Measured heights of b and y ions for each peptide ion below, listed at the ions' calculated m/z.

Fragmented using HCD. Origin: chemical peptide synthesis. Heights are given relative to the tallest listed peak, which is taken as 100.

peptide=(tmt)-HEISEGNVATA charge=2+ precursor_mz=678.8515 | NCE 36
{191.103, 20} [y2], {367.229, 12} [b1], {413.219, 14} [b5 2+], {441.730, 42} [b6 2+], {496.272, 27} [b2], {498.751, 69} [b7 2+], {548.285, 26} [b8 2+], {609.356, 43} [b3], {696.388, 16} [b4], {825.430, 17} [b5]
{882.452, 34} [b6], {996.495, 100} [b7], {1095.563, 16} [b8], {1166.600, 9} [b9]

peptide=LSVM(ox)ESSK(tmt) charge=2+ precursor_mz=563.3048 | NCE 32
{201.123, 12} [b2], {300.192, 5} [b3], {376.276, 32} [y1], {413.713, 51} [y5 2+], {447.227, 11} [b4], {463.247, 20} [y6 2+], {463.308, 52} [y2], {506.763, 8} [y7 2+], {550.340, 81} [y3], {679.382, 100} [y4]
{826.418, 42} [y5], {925.486, 6} [y6]

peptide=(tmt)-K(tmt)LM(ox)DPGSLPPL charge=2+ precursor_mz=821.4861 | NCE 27
{229.155, 9} [y2], {326.207, 100} [y3], {439.292, 2} [y4], {602.344, 6} [b7 2+], {658.886, 40} [b8 2+], {680.398, 5} [y7], {707.412, 13} [b9 2+], {962.575, 6} [b4], {1203.681, 2} [b7], {1316.765, 20} [b8]

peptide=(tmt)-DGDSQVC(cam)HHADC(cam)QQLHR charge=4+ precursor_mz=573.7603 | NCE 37
{156.593, 4} [y2 2+], {175.119, 100} [y1], {312.178, 24} [y2], {345.197, 16} [b1], {402.219, 19} [b2], {425.262, 23} [y3], {484.544, 3} [b11 3+], {517.246, 80} [b3], {553.320, 14} [y4], {582.770, 7} [y9 2+]
{604.278, 28} [b4], {633.280, 6} [b9 2+], {681.379, 8} [y5], {726.312, 14} [b11 2+], {732.336, 38} [b5], {780.849, 4} [y12 2+], {831.405, 15} [b6], {841.410, 12} [y6], {956.437, 11} [y7], {974.418, 5} [y16 2+]
{991.435, 10} [b7], {1027.474, 29} [y8], {1128.494, 5} [b8], {1164.533, 11} [y9]

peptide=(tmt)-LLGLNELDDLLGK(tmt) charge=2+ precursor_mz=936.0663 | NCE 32
{343.254, 100} [b1], {376.276, 31} [y1], {433.297, 92} [y2], {456.338, 82} [b2], {513.360, 41} [b3], {546.381, 39} [y3], {623.348, 1} [y9 2+], {626.444, 44} [b4], {659.465, 90} [y4], {740.487, 25} [b5]
{764.943, 4} [y12 2+], {774.492, 70} [y5], {869.529, 37} [b6], {889.519, 29} [y6], {982.613, 17} [b7], {1002.603, 26} [y7], {1097.640, 41} [b8], {1131.646, 12} [y8], {1212.667, 49} [b9], {1245.689, 27} [y9]
{1325.751, 16} [b10], {1358.773, 8} [y10], {1415.794, 36} [y11], {1438.835, 18} [b11], {1495.857, 6} [b12], {1528.878, 28} [y12]